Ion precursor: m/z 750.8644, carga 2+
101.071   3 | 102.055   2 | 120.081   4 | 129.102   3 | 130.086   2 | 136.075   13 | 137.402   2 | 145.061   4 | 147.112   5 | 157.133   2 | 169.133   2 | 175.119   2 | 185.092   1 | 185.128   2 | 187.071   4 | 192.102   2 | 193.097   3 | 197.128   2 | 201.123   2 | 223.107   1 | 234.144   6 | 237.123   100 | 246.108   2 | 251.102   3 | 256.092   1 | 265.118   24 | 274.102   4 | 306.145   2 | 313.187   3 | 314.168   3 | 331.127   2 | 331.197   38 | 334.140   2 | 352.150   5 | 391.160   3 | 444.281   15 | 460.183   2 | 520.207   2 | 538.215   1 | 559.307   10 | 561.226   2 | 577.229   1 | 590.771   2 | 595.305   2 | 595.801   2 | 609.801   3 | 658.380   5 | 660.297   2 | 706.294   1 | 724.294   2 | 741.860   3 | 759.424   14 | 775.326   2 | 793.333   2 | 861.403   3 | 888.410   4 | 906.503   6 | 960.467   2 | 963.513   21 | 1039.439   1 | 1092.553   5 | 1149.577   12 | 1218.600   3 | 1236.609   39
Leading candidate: TYSGEGFTVDLPSK
Conf.: very strong
Modified residues: none
Chemical formula: C67H101N15O24
Bond coverage: 11 of 13
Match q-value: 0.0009
Specificity: one end was not made by the enzyme
Explained peaks: 102.055 is immonium E, 120.081 is immonium F, 129.102 is y1-H2O, 130.086 is y1-NH3, 136.075 is immonium Y, 145.061 is internal SG, 147.112 is y1, 185.092 is internal PS, 187.071 is internal GE, 201.123 is internal TV, 223.107 is internal YS-CO, 234.144 is y2, 237.123 is a2, 251.102 is internal YS, 256.092 is internal SGE-H2O, 265.118 is b2, 274.102 is internal SGE, 306.145 is internal GFT, 313.187 is y3-H2O, 314.168 is y3-NH3, 331.197 is y3, 334.140 is b3-H2O, 352.150 is b3, 391.160 is b4-H2O, 444.281 is y4, 520.207 is b5-H2O, 538.215 is b5, 559.307 is y5, 577.229 is b6-H2O, 609.801 is y12-H2O^2, 658.380 is y6, 724.294 is b7-H2O, 741.860 is p-H2O^2, 759.424 is y7, 963.513 is y9, 1039.439 is b10-H2O, 1092.553 is y10, 1149.577 is y11, 1218.600 is y12-H2O, 1236.609 is y12

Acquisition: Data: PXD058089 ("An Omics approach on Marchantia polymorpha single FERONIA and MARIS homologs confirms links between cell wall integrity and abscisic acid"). This sample is of Marchantia polymorpha origin. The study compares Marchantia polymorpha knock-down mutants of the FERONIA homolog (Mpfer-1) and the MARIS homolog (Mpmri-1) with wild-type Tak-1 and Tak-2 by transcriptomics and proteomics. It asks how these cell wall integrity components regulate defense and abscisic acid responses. Protease: trypsin. Instrument: Q Exactive Plus; fragmentation: HCD.